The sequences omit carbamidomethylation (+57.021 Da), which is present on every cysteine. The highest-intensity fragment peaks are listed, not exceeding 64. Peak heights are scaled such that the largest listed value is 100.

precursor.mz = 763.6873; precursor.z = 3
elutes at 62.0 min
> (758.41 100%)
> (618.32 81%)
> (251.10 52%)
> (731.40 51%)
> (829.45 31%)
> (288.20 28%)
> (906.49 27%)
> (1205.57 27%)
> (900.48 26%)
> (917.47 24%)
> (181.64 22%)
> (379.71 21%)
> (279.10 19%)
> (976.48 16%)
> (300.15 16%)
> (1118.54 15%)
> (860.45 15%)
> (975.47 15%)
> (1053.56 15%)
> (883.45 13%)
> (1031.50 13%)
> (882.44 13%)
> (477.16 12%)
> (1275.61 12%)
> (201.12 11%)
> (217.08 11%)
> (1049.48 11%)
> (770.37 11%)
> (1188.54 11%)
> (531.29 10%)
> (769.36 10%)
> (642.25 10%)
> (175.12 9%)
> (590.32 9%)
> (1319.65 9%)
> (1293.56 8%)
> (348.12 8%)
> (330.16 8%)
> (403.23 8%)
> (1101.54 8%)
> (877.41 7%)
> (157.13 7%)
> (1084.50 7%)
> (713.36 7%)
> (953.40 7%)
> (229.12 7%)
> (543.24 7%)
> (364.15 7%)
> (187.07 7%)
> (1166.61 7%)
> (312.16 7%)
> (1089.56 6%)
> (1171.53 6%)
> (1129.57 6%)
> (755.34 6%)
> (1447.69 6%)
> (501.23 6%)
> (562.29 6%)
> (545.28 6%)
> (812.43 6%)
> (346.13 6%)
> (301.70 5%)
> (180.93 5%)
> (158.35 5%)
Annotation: 175.12 y1 +R; 288.20 y2 +L; 403.23 y3 +D; 531.29 y4 +Q; 618.32 y5 +S; 731.40 y6 +I; 860.45 y7 +E; 917.47 y8 +G; 1031.50 y9 +N; 1118.54 y10 +S; 1205.57 y11 +S; 1447.69 y13 +EL; 279.10 b2 +DY; 642.25 b5 +SEF; 755.34 b6 +L; 1084.50 b9 +SEL; 1171.53 b10 +S; 1188.54 y11-NH3; 348.12 b3-H2O; 477.16 b4-H2O; 953.40 b8-H2O; 251.10 a2; 187.07 internal-GE; 201.12 internal-LS; 217.08 internal-SE; 229.12 internal-DL; 300.15 internal-GEI; 312.16 internal-LSE-H2O; 330.16 internal-LSE; 346.13 internal-SSNG; 364.15 internal-SEF
Suggested sequence: DYSEFLSELSSNGEISQDLR - 0.99
Elemental formula: C97H149N25O39
Backbone bonds with an ion: 15 of 19
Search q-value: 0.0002
Observed mass: 2288.040 Da

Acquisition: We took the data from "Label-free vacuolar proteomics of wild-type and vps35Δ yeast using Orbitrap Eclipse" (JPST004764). Biological source: Saccharomyces cerevisiae. Sample conditions: strain: BY4741; material: isolated vacuoles; genotype: wild type; time: stationary phase. For digestion, trypsin was used. Instrument used: Orbitrap Eclipse. Fragmentation used: HCD.